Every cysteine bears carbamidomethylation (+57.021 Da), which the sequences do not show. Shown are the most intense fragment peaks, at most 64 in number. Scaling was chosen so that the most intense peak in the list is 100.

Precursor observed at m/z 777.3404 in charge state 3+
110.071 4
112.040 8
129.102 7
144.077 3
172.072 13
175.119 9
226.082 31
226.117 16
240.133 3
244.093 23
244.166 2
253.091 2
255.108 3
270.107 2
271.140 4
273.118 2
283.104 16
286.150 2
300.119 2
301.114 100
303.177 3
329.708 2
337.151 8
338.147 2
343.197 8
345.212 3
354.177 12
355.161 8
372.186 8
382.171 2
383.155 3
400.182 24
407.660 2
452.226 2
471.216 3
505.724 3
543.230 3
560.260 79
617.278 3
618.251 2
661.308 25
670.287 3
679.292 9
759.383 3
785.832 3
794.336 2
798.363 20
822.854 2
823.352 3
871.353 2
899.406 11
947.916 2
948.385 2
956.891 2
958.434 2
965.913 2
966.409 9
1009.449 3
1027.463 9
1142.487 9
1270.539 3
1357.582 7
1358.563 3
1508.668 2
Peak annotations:
* 301.114 = b3
* 560.260 = y4
* 226.082 = b2-18
* 661.308 = y5
* 400.182 = b4
* 244.093 = b2
* 798.363 = y6
* 283.104 = b3-18
* 172.072 = int. NG
* 899.406 = y7
* 1142.487 = y9
* 1027.463 = y8
* 679.292 = y11(2+)
* 175.119 = y1
* 372.186 = a4
* 1357.582 = y11
* 271.140 = int. NGV
* 110.071 = imm H
* 823.352 = y14(2+) M+1
* 383.155 = b4-17
* 144.077 = int. NG-28
* 1270.539 = y10
* 543.230 = y4-17
* 1009.449 = y8-18
* 303.177 = y2
* 670.287 = y11-18(2+)
* 785.832 = y13-17(2+)
* 505.724 = y8-17(2+)
* 471.216 = b5
* 871.353 = y15-17(2+)
* 273.118 = a3
* 822.854 = y14(2+)
* 965.913 = y17(2+)
* 956.891 = y17-18(2+)
* 286.150 = y2-17
* 794.336 = y13(2+)
* 382.171 = b4-18
Putative peptide: (+42.01)-SNGVATNGTESQDQTHTPCQR (99%)
Modified residues: acetylation on the N-terminus
Formula: C90H144N32O39S
Mass error: +0.2 ppm
Bond coverage: 16 of 20
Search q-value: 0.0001
Protein match: Threonine synthase (NCU03425, Q1K5C3)
Position in protein: 2-22
Organism: Neurospora crassa

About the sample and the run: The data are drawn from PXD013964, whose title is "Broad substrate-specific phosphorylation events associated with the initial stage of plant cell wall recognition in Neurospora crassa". The sample was taken from Neurospora crassa. Conditions of this sample: strain: FGSC 2489; genotype: wild type; medium: Vogel's salts, pre-grown on 2% sucrose; treatment: glucomannodextrins; dose: 2 mM; time: 2 minute. The protease used was trypsin. The mass spectrometer used for acquisition was Q Exactive.